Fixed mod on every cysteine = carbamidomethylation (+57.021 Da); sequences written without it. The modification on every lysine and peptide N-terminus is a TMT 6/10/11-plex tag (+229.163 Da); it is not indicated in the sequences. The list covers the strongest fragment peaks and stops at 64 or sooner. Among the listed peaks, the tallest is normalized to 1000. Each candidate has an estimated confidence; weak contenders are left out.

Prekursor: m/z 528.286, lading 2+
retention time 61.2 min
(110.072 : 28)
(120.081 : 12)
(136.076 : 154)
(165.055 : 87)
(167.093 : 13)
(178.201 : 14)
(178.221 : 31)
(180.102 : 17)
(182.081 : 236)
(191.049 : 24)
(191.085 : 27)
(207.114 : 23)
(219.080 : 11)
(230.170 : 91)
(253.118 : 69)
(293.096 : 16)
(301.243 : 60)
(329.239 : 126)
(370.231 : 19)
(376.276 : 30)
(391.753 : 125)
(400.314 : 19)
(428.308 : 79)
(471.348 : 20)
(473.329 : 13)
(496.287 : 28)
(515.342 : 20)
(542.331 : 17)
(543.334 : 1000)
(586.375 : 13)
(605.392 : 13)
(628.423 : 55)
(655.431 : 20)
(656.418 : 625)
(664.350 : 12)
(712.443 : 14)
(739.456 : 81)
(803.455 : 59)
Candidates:
1) VVDLM[+15.9949]AY - firm
Mods: oxidation on M5
Intensity explained: 83%
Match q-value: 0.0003
Peak annotations: 136.076 (Y immonium); 182.081 (y1); 191.085 (int. M[+15.9949]A-CO); 219.080 (int. M[+15.9949]A); 230.170 (cleaved tag); 253.118 (y2); 301.243 (a1); 329.239 (b1); 400.314 (a2); 428.308 (b2); 496.287 (p-CH4SO++); 515.342 (a3); 543.334 (b3); 628.423 (a4); 656.418 (b4); 739.456 (b5-CH4SO); 803.455 (b5)

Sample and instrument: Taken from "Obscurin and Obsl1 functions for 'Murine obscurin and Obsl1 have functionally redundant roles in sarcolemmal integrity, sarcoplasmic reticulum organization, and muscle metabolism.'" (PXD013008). Organism: Mus musculus. Protease: trypsin. Measured on LTQ Orbitrap Elite (HCD).